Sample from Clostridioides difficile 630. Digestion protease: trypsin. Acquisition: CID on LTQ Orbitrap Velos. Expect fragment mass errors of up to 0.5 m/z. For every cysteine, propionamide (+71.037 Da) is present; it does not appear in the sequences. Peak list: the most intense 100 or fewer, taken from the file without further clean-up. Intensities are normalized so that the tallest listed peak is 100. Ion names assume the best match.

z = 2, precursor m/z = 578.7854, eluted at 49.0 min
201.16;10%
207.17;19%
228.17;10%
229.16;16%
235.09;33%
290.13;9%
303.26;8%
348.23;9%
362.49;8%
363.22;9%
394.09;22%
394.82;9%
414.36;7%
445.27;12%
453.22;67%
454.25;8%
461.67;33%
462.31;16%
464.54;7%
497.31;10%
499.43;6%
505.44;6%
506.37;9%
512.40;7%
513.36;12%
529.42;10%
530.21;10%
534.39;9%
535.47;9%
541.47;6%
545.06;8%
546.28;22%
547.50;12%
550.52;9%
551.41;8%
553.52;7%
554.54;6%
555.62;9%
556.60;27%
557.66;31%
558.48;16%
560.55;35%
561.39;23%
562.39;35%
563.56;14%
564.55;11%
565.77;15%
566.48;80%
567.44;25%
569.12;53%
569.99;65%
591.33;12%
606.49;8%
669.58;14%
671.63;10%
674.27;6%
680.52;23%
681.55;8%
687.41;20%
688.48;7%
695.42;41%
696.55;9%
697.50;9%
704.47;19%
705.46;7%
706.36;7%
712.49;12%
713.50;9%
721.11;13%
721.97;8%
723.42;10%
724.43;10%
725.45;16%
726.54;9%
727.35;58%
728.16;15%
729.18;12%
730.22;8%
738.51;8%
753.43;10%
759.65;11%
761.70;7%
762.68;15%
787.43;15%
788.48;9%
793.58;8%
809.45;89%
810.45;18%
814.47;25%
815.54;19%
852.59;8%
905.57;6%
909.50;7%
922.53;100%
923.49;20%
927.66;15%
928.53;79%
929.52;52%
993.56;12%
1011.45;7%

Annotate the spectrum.
290.13 is y2 +DR; 453.22 is y3 +Y; 566.48 is y4 +I; 695.42 is y5 +E; 809.45 is y6 +N; 922.53 is y7 +L; 461.67 is y7++; 993.56 is y8 +A; 497.31 is y8++; 235.09 is b2 +YA; 348.23 is b3 +L; 462.31 is b4 +N; 591.33 is b5 +E; 704.47 is b6 +I; 905.57 is y7-NH3; 445.27 is b4-NH3; 687.41 is b6-NH3; 207.17 is a2; 569.99 is prec-H2O++; 454.25 is y3 M+1; 567.44 is y4 M+1; 688.48 is b6-NH3 M+1; 696.55 is y5 M+1; 705.46 is b6 M+1; 810.45 is y6 M+1; 923.49 is y7 M+1

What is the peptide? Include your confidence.
#1 YALNEIYDR	99%